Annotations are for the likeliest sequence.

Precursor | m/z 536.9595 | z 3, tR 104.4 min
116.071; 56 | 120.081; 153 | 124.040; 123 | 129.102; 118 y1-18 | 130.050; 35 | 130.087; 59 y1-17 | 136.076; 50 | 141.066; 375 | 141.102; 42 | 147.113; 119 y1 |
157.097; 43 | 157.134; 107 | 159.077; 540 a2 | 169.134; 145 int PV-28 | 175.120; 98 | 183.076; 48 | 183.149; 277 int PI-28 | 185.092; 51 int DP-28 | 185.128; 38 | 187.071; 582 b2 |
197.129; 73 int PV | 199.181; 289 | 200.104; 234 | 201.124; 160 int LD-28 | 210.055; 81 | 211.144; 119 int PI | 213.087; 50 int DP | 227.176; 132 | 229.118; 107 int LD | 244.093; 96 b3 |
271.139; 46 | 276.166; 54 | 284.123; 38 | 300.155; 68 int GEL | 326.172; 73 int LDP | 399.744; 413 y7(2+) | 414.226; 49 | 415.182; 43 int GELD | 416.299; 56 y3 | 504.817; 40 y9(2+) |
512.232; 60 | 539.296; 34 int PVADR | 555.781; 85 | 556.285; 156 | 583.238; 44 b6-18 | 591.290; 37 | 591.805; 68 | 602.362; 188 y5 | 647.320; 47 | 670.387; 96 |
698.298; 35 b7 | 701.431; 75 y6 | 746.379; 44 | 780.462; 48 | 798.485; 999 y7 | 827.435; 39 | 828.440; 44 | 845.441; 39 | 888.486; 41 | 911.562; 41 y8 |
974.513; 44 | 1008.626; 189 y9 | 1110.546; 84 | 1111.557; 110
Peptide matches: {"GEGELDPIPVADRLK": "99%"}
Modifications: none; Theoretical neutral mass: 1607.8519 Da; Precursor error: +3.0 ppm; Intensity explained: 60%; From protein: C-type LECtin (clec-63, O45444); Position in protein: 184-198; Species: Caenorhabditis elegans; Neutral mass: 1607.857 Da

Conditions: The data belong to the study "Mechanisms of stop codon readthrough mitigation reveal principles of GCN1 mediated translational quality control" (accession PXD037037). The study's record names Caenorhabditis elegans and Homo sapiens. Cleavage enzyme: trypsin. Setup: Q Exactive HF, HCD.